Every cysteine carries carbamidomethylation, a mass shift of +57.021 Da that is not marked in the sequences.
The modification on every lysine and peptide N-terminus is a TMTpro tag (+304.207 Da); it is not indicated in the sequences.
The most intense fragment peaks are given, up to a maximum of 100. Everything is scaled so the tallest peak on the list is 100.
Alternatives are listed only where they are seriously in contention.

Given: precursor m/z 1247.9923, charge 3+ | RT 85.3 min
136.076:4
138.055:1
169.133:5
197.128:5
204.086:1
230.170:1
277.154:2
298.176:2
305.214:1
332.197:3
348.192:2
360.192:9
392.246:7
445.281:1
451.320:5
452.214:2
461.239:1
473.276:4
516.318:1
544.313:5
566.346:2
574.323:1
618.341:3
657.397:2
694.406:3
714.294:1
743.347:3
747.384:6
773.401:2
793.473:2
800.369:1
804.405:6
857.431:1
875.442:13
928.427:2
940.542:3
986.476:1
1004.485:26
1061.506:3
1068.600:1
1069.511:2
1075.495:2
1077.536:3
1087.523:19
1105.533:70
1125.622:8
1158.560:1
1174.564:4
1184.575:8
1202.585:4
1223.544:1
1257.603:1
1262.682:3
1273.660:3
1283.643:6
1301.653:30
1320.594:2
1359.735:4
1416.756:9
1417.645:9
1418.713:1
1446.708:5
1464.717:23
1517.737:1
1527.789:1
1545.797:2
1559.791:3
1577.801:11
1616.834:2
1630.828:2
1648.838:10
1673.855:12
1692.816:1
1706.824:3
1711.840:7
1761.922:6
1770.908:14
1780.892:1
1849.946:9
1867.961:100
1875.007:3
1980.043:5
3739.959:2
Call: SPEEGAETPVYLALLPPGAEGPHGQFVQDK
Confidence: 0.99
Also possible: -
Chemical formula: C157[13C]14H263N37[15N]4O52; Calculated mass: 3740.9547 Da; Matched intensity: 89%; Backbone bonds with an ion: 28 of 29; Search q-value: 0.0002; Neutral mass: 3740.955 Da; Stretches of unproven order: P2-E3
Ion assignments:
1867.961,y15
1105.533,b8
1301.653,b10
1004.485,b7
1464.717,b11
1087.523,b8-H2O
1770.908,y14
875.442,b6
1673.855,y13
1577.801,b12
1648.838,b13
360.192,internal PVY
1416.756,y10
1849.946,y15-H2O
1184.575,b9-H2O
1125.622,y7
392.246,b1
1283.643,b10-H2O
747.384,b4
1761.922,b14
804.405,b5
451.320,y1
544.313,internal PVYLA
197.128,internal PV
169.133,internal PV-CO
1446.708,b11-H2O
1359.735,y9
473.276,internal PVYL
136.076,imm Y
1202.585,b9
1875.007,b15
940.542,y5
1077.536,a8
618.341,b3
694.406,y3
1273.660,a10
1559.791,b12-H2O
1262.682,y8
348.192,internal YLA
657.397,internal PVYLAL
277.154,internal YL
793.473,y4
298.176,internal TPV
566.346,y2
1616.834,y12
452.214,internal PPGAE
773.401,y11^2+
1630.828,b13-H2O
1545.797,y11
1527.789,y11-H2O
461.239,internal TPVY
1068.600,y6
857.431,b6-H2O
305.214,whole tag
986.476,b7-H2O

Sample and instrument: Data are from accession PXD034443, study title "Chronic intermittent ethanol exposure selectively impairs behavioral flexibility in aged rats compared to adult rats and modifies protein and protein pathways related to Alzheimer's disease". organism=Rattus norvegicus. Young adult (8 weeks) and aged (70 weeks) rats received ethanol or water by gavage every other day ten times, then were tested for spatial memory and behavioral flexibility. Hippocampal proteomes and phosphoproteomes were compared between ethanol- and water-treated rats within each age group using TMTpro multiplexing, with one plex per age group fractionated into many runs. Sample details: material: hippocampus; time: young adult (8 weeks old at start); tmt mix: ethanol gavage and water gavage rats; fraction: 22. The digest was prepared with trypsin. The data come from Q Exactive HF.